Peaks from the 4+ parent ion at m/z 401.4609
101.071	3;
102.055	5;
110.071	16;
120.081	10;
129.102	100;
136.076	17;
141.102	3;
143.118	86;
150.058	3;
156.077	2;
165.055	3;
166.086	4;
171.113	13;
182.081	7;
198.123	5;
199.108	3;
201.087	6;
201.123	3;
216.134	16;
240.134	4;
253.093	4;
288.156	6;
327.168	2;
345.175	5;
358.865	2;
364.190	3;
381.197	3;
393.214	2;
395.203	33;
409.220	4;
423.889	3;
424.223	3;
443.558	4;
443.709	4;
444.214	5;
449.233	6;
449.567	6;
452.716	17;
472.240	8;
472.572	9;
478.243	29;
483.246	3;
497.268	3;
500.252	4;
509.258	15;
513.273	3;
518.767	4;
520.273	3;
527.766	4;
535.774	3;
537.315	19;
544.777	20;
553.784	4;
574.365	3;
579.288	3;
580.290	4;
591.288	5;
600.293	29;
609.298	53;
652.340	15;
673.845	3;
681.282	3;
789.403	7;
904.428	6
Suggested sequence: GLSKEAIDHDKRAY (confident, 99%)
Elemental formula: C69H111N21O23
Matched intensity: 68%
Bonds covered: 11 of 13
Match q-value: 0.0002
Protein: Ribosomal protein S6 kinase alpha-2 (RPS6KA2, Q15349)
Residues: 204-217
Protein's organism: Homo sapiens
Precursor neutral mass: 1601.814 Da
Stretches of unproven order: G1-L2, R12-A13
Marked peaks: 102.055 (immonium E) | 110.071 (immonium H) | 136.076 (immonium Y) | 143.118 (a2+) | 171.113 (b2+) | 182.081 (y1+) | 198.123 (SK-H2O internal) | 201.087 (EA internal) | 201.123 (LS internal) | 216.134 (SK internal) | 240.134 (b3-H2O+) | 253.093 (DH internal) | 327.168 (SKE-H2O internal) | 345.175 (SKE internal) | 395.203 (y6++) | 409.220 (y3+) | 443.709 (y7-H2O++) | 444.214 (y7-H2O++ isotope) | 449.233 (y11+++) | 449.567 (y11+++ isotope) | 452.716 (y7++) | 478.243 (y12+++) | 497.268 (b5-H2O+) | 500.252 (y8-H2O++) | 509.258 (y8++) | 535.774 (y9-H2O++) | 537.315 (y4+) | 544.777 (y9++) | 600.293 (y10-H2O++) | 609.298 (y10++) | 652.340 (y5+) | 789.403 (y6+) | 904.428 (y7+)

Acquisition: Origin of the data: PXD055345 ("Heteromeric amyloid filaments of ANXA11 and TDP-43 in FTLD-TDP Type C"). The analysed material came from Homo sapiens. Conditions of this sample: material: prefrontal cortex, sarkosyl-insoluble filament extract; clinical group: FTLD-TDP type C; extract: sarkosyl-insoluble, chymotrypsin digest; fraction: 2. The enzyme used for digestion was chymotrypsin. Which instrument and fragmentation? Q Exactive Plus and HCD.